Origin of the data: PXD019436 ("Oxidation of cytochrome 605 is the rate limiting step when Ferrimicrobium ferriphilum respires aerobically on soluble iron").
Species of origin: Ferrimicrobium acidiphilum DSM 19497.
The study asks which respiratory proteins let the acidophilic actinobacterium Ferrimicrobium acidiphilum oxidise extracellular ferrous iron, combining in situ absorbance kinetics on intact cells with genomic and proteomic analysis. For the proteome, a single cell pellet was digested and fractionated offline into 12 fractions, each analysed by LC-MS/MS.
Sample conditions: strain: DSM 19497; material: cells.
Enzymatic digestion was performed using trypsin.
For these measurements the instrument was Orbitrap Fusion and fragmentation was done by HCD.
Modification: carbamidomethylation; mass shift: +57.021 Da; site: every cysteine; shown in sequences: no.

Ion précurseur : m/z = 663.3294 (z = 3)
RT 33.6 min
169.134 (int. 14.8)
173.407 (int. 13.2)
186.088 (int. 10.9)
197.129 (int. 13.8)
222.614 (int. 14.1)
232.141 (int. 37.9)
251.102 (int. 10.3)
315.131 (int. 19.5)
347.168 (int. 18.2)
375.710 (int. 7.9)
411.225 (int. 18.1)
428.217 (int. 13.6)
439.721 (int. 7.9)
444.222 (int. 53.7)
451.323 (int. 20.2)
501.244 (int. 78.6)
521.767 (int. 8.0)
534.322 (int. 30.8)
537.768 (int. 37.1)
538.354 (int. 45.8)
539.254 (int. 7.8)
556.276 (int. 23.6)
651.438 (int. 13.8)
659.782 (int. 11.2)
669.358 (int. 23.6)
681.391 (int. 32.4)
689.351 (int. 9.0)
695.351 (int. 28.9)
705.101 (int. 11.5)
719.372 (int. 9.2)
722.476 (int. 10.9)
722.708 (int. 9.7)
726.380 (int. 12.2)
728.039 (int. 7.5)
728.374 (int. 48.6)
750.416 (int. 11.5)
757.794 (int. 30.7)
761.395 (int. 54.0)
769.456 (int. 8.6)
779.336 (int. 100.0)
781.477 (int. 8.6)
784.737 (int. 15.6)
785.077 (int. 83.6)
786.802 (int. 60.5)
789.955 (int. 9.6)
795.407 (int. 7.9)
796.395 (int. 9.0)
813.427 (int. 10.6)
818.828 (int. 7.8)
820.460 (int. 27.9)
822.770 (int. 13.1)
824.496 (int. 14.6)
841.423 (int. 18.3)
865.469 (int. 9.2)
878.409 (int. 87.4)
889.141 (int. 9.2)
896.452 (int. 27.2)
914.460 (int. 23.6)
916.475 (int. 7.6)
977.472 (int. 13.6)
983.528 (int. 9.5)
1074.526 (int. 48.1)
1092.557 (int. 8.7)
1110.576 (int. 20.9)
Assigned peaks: 779.336 -> y7, 878.409 -> y8, 501.244 -> y5, 444.222 -> y4, 1074.526 -> y10, 232.141 -> y2, 537.768 -> y10(2+), 896.452 -> b9-H2O, 556.276 -> b5, 914.460 -> b9, 669.358 -> b6, 1110.576 -> b11, 315.131 -> b3, 347.168 -> y3, 411.225 -> internal PVVD, 169.134 -> internal PV-CO, 222.614 -> y4(2+), 197.129 -> internal PV, 428.217 -> b4, 977.472 -> y9, 726.380 -> b7, 186.088 -> b2, 796.395 -> b8-NH3, 795.407 -> b8-H2O, 539.254 -> b5-NH3
Peptide candidates:
#1 ANELQLGSTPVVDYGPN[Deamidated]GR	99%
Modified residues: deamidation on N17
Molecular formula: C85H134N24O31
Share of listed intensity explained: 49%
Cleavages seen: 14 of 18
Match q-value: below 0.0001
From protein: Uncharacterized protein (FEAC_15850, A0A0D8FU46)
Residues: 66-84
Organism: Ferrimicrobium acidiphilum